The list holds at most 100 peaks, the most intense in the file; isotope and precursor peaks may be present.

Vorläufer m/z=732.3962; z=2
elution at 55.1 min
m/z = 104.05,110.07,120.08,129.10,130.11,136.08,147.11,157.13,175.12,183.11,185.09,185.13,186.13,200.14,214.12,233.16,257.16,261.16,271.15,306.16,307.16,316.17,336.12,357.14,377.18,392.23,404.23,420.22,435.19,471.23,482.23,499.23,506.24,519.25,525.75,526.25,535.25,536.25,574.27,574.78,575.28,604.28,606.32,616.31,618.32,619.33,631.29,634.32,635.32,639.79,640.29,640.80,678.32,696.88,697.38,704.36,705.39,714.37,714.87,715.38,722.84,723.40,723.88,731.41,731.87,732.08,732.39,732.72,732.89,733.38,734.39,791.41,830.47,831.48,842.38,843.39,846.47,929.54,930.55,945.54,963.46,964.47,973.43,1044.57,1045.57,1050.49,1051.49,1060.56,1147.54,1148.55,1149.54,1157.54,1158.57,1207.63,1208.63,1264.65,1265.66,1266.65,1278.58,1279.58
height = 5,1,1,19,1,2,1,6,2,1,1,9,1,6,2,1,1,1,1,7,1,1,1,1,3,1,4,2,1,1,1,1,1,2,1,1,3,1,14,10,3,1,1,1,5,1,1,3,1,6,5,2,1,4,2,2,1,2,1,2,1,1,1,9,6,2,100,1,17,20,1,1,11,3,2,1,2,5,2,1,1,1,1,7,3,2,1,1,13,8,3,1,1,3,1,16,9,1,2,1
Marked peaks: 136.08 [imm. Y], 175.12 [y1], 183.11 [b2-NH3], 200.14 [b2], 257.16 [b3], 336.12 [internal-GYD], 392.23 [a4], 404.23 [y4], 420.22 [b4], 435.19 [internal-GYDV], 519.25 [y5], 535.25 [b5], 536.25 [b5+i], 606.32 [a6], 616.31 [b6-H2O], 618.32 [y6], 634.32 [b6], 635.32 [b6+i], 696.88 [y13²⁺], 697.38 [y13²⁺+i], 715.38 [b7-H2O], 723.88 [prec-NH3²⁺], 732.39 [prec²⁺], 732.89 [prec²⁺+i], 830.47 [y8], 831.48 [y8+i], 846.47 [b8], 929.54 [y9], 930.55 [y9+i], 945.54 [b9], 1044.57 [y10], 1045.57 [y10+i], 1060.56 [b10], 1207.63 [y11], 1208.63 [y11+i], 1264.65 [y12], 1265.66 [y12+i], 1266.65 [y12+2i]
Best candidate: AKGYDVVIVDTAGR (99%)
Elemental formula: C64H106N18O21 | Theoretical neutral mass: 1462.7780 Da | Precursor error: -0.1 ppm | Share of listed intensity explained: 54% | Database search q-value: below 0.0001 | Order taken from the database: V7-I8, T11-G13
Likely also present: AIMPSGDIEKDMR, charge 2, m/z 731.85; its peaks: 185.13 [b2], 306.16 [y2], 316.17 [b3], 678.32 [y5], 791.41 [y6], 963.46 [y8], 1050.49 [y9], 1147.54 [y10], 1278.58 [y11]

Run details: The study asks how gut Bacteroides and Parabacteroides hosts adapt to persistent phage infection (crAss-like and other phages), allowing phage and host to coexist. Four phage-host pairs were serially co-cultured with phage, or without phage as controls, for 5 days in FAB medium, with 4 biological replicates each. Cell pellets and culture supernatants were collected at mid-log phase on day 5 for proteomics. Cleavage enzyme: trypsin. How were the spectra acquired? On Orbitrap Exploris 480, using HCD.